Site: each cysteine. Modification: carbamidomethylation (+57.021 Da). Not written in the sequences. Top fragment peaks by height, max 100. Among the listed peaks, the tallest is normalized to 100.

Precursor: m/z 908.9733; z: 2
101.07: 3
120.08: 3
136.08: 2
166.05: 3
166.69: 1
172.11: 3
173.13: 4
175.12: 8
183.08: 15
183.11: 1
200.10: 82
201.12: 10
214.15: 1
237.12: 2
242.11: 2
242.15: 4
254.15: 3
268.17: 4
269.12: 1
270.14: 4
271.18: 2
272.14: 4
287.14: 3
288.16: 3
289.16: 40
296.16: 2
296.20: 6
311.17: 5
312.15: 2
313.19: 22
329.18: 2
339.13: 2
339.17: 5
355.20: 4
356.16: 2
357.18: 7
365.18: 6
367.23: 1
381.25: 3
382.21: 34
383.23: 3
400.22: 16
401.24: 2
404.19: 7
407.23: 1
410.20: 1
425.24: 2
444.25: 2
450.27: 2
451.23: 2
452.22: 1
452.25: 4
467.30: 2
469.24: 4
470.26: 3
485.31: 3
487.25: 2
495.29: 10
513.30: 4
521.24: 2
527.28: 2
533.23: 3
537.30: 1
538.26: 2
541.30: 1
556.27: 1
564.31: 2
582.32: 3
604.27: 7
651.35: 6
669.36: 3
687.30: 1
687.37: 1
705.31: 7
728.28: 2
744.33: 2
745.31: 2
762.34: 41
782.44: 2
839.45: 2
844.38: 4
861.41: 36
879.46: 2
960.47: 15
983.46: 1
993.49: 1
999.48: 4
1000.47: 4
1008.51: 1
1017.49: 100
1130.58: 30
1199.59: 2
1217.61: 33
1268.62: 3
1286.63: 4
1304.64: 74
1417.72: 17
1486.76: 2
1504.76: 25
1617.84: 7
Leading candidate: AQLSISSIGVVGTAEDNR
How sure: 99%
Close rivals: nothing close
Mass error: -0.3 ppm
Share of listed intensity explained: 85%
Observed mass: 1815.932 Da
Residues whose order the peaks leave open: A1-Q2
Peak labels:
immonium Q 101.07
a2 172.11
int LS-28 173.13
y1 175.12
b2-17 183.08
int LS-18 183.11
b2 200.10
int LS 201.12
int QL-28 214.15
int QL 242.15
int SIS-18 270.14
y2-17 272.14
int SIS 288.16
y2 289.16
b3-17 296.16
int QLS-18 311.17
b3 313.19
int QLS 329.18
b4-18 382.21
b4 400.22
int LSIS 401.24
y3 404.19
a5 485.31
b5-18 495.29
b5 513.30
y4 533.23
b6-18 582.32
y5 604.27
b7-18 669.36
y6-18 687.30
b7 687.37
y6 705.31
y7-18 744.33
y7-17 745.31
y7 762.34
b8-18 782.44
y8-17 844.38
y8 861.41
y9 960.47
y10-18 999.48
y10-17 1000.47
y10 1017.49
y11 1130.58
y12-18 1199.59
y12 1217.61
y13-18 1286.63
y13 1304.64
y14 1417.72
y15-18 1486.76
y15 1504.76
y16 1617.84

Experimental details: Sample origin: Homo sapiens. Sample details: clinical group: histologically normal; time: adult; material: liver; extract: basic reversed-phase peptide fractionation; method: basic reversed-phase fractionation, LTQ Orbitrap Velos; fraction: 22. Fragment ions were generated by HCD.